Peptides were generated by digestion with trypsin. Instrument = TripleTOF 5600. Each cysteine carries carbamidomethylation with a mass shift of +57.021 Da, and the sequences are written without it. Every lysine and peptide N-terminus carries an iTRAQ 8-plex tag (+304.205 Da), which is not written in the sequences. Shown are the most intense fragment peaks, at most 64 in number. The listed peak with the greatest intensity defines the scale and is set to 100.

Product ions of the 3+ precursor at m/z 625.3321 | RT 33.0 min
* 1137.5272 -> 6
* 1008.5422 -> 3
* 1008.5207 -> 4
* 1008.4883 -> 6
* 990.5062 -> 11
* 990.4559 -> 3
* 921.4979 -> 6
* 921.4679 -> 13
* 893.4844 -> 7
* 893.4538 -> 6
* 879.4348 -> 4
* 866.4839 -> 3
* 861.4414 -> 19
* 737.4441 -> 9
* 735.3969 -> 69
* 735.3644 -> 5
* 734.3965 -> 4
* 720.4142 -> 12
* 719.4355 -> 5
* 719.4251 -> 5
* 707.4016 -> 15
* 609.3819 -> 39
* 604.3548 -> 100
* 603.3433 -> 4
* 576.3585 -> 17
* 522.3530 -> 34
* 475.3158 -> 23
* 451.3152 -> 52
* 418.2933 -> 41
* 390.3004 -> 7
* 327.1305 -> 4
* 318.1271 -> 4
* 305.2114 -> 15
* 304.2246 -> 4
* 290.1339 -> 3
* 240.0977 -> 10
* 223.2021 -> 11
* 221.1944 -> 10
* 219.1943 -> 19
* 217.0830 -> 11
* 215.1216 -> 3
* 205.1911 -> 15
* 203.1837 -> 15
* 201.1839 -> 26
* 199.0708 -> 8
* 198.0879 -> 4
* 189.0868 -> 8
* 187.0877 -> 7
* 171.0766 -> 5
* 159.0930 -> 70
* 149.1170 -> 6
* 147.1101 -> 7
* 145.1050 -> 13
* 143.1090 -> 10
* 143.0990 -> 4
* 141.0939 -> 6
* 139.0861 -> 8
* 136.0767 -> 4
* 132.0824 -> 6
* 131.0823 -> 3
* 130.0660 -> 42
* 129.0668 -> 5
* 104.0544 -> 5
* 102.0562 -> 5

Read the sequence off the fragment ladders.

Precursor m/z 625.3321 at 3+ works out to 1872.974 Da neutral mass.

Take water plus a proton (19.018) as the start and read the y series from the C-terminus:
y1 451.3152: +432.2974 = K(+304.21)
y2 522.3530: +71.0378 = A
y3 609.3819: +87.0289 = S
y4 737.4441: +128.0622 = Q
y5 866.4839: +129.0398 = E
End of the y ladder to MH+: 1007.50 = a gap (residues unknown)

Reading the b ions from the N-terminus, with a proton (1.007) as the start:
b1 418.2933: +417.2860 = L/I with the terminal +304.21
b2 475.3158: +57.0225 = G
b3 604.3548: +129.0390 = E
b4 735.3969: +131.0421 = M
b5 921.4679: +186.0710 = W

From b 921.4679, y 866.4839 and the neutral mass: 87.04 = S

Assigned peptide LGEMWSEQSAK, theoretical mass 1872.987 Da. These steps cannot tell L from I.

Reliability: 99%
Matched peaks:
- 104.0544: imm(M)
- 159.0930: imm(W)
- 305.2114: whole tag
- 318.1271: internal MW
- 390.3004: a1
- 418.2933: b1
- 451.3152: y1
- 475.3158: b2
- 522.3530: y2
- 576.3585: a3
- 604.3548: b3
- 609.3819: y3
- 707.4016: a4
- 719.4355: y4-H2O
- 720.4142: y4-NH3
- 735.3969: b4
- 737.4441: y4
- 866.4839: y5
- 893.4844: a5
- 921.4679: b5
- 990.5062: b6-H2O
- 1008.5207: b6